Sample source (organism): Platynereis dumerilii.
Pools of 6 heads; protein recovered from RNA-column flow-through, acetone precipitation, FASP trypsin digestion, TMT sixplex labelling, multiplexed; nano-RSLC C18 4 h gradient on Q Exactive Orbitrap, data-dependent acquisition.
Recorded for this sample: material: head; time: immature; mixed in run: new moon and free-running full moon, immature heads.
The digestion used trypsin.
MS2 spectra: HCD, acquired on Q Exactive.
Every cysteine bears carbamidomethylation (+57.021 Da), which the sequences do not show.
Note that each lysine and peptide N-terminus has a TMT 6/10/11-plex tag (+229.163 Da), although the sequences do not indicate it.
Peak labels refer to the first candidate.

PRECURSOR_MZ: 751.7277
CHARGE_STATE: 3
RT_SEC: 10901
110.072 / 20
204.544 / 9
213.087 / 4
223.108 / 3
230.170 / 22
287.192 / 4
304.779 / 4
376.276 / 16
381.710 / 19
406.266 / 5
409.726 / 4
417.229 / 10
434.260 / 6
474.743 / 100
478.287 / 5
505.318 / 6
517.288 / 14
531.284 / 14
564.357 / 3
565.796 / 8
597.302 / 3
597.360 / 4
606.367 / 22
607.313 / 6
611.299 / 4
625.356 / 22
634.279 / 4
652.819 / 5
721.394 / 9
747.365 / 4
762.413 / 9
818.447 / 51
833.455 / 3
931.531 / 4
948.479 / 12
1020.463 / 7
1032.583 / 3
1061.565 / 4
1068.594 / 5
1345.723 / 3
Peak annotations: y(1)+ +K at 376.276, y(2)+ +E at 505.318, y(3)+ +T at 606.367, y(4)+ +D at 721.394, y(5)+ +P at 818.447, y(5)++ at 409.726, y(6)+ +L at 931.531, y(7)+ +T at 1032.583, b(2)+ +FT at 478.287, b(3)+ +F at 625.356, b(4)+ +H at 762.413, b(4)++ at 381.710, b(5)+ +A at 833.455, b(5)++ at 417.229, b(6)+ +D at 948.479, b(6)++ at 474.743, b(7)+ +I at 1061.565, b(7)++ at 531.284, b(8)++ +C at 611.299, b(9)-H2O++ at 652.819, a(3)+ at 597.360, int(PD) at 213.087, imm. H at 110.072, intact tag at 230.170
Best candidate: FTFHADICTLPDTEK [0.99]
Mass error: +2.6 ppm | Matched intensity: 81% | Neutral mass: 2252.161 Da | Order taken from the database: F1-T2